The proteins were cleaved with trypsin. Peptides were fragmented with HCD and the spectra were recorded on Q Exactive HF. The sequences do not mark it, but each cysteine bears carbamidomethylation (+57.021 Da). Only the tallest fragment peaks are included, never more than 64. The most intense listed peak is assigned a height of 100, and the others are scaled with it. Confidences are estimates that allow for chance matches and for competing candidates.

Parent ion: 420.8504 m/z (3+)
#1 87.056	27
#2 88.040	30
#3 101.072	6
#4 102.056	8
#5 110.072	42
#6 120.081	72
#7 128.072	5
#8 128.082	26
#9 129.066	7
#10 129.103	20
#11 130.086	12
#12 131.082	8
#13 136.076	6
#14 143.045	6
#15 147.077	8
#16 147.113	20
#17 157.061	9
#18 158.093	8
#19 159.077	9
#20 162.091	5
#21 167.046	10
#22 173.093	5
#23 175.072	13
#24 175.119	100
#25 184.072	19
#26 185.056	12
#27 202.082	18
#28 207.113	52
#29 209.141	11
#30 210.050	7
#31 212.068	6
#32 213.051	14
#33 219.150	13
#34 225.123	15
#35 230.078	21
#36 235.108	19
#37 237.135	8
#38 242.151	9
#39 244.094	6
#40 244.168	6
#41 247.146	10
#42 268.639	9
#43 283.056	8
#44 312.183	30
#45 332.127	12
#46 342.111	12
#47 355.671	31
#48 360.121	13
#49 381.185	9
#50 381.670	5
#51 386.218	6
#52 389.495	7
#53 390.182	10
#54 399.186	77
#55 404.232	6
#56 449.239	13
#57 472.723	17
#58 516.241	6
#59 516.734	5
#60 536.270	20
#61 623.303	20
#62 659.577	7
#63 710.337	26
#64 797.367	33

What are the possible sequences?
1. NDSFSSSSHHR, probability 99%

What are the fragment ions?
mz,ion
175.119,y1
399.186,y7++
120.081,imm. F
207.113,int SF-CO
110.072,imm. H
797.367,y7
355.671,y6++
88.040,imm. D
312.183,y2
87.056,a1
710.337,y6
230.078,b2
536.270,y4
623.303,y5
235.108,int SF
202.082,a2
472.723,y8++
225.123,y3++
213.051,b2-NH3
449.239,y3
175.072,int SS
390.182,y7-H2O++
268.639,y4++
157.061,int SS-H2O
147.077,int SS-CO
158.093,y1-NH3
516.241,y9++
212.068,b2-H2O